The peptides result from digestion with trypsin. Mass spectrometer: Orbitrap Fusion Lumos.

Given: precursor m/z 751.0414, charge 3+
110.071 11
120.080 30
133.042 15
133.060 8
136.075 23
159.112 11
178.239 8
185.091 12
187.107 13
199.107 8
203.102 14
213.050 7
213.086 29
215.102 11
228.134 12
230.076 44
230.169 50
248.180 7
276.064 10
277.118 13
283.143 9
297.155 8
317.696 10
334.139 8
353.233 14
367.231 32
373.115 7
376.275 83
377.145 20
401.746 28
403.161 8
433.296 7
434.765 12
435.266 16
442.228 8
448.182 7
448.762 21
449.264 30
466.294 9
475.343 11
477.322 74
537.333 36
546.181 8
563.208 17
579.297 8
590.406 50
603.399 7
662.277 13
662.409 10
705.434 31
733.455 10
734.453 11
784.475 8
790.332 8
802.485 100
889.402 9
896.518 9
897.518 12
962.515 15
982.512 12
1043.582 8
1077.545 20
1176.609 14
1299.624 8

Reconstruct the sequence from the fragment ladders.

The uncharged mass of the precursor at m/z 751.0414 (3+) is 2250.102 Da.

With water plus a proton (19.018) as the starting point, the y ladder from the C-terminus reads:
y1 376.275: +357.257 = K(+229.16)
y2 477.322: +101.047 = T
y3 590.406: +113.084 = L/I
y4 705.434: +115.028 = D
y5 802.485: +97.051 = P
y6 962.515: +160.030 = C(+57.02)
y7 1077.545: +115.030 = D
y8 1176.609: +99.064 = V
Last y ion to MH+: 1074.50 = a stretch of undetermined residues

b series | from N-terminus | start H+ (1.007):
b2 230.076: +229.069 = a mass that would fit D + N
b3 377.145: +147.069 = F
b4 448.182: +71.037 = A
b5 563.208: +115.026 = D
b6 662.277: +99.069 = V
b7 790.332: +128.055 = Q
b8 889.402: +99.070 = V

b 889.402 plus y 1176.609 differs from the neutral mass plus two protons by 186.11 = a mass that would fit S + V

What the steps support is [229.069 Da]FADVQV[186.11 Da]VDC[Carbamidomethyl]PDLTK[TMT6plex]; they leave the rest open. Leu and Ile weigh the same, so both are written L.

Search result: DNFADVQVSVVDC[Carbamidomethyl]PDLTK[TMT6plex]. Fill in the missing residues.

The gap of 229.069 is DN, calculated 229.070.
The gap of 186.11 is SV, calculated 186.100.
Whole peptide: calculated 2250.104 Da, measured 2250.102.

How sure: secure, 99%
Fragment ions:
376.275: y1
477.322: y2
590.406: y3
705.434: y4
802.485: y5
401.746: y5²⁺
962.515: y6
1077.545: y7
1176.609: y8
230.076: b2
377.145: b3
448.182: b4
563.208: b5
662.277: b6
790.332: b7
889.402: b8
784.475: y5-H2O
213.050: b2-NH3
546.181: b5-NH3
159.112: internal-VS-CO
185.091: internal-PD-CO
187.107: internal-VS
213.086: internal-PD
215.102: internal-DV
228.134: internal-VQ
276.064: internal-DC[Carbamidomethyl]
334.139: internal-FAD
373.115: internal-DC[Carbamidomethyl]P
442.228: internal-DVQV
120.080: Imm-F
133.042: Imm-C(cam)
230.169: tag ion